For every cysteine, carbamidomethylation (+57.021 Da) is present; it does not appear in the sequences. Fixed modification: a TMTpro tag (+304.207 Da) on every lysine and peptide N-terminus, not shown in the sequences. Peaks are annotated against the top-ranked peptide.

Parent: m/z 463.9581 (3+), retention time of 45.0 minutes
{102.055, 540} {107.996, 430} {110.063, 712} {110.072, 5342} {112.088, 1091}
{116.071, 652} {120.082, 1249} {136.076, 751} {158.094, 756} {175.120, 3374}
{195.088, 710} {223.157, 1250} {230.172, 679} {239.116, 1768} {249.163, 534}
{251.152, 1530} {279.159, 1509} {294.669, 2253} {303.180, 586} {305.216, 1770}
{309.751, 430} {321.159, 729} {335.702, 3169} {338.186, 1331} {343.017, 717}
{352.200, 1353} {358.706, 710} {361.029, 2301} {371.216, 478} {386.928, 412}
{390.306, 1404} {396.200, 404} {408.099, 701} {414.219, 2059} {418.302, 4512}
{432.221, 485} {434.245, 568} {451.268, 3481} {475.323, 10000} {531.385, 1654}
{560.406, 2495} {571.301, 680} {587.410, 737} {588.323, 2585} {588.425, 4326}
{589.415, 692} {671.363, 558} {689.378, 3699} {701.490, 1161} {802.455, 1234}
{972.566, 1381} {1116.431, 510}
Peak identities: 475.323 -> b2; 110.072 -> immonium H; 418.302 -> b1; 689.378 -> y5; 451.268 -> y3; 175.120 -> y1; 588.323 -> y4; 560.406 -> a3; 294.669 -> y4(2+); 414.219 -> int. HLY; 305.216 -> whole tag; 239.116 -> int. TH; 251.152 -> int. HL; 390.306 -> a1; 972.566 -> y8; 352.200 -> int. LTH; 338.186 -> y2; 223.157 -> int. HL-28; 802.455 -> y6; 701.490 -> b4; 112.088 -> immonium R-17; 158.094 -> y1-17; 136.076 -> immonium Y; 321.159 -> y2-17; 571.301 -> y4-17; 434.245 -> y3-17; 671.363 -> y5-18
Leading candidate: LGILTHLYR [99%]
Elemental formula: C59[13C]7H109N15[15N]2O15; Mass error: +4.3 ppm; Cleavages seen: 8 of 8; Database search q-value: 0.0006; Order not shown by the fragments: none

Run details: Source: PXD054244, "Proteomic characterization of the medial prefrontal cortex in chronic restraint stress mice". The sample was sourced from Mus musculus. Conditions of this sample: material: medial prefrontal cortex. Peptides were produced with trypsin as the protease. Measured on Orbitrap Fusion Lumos.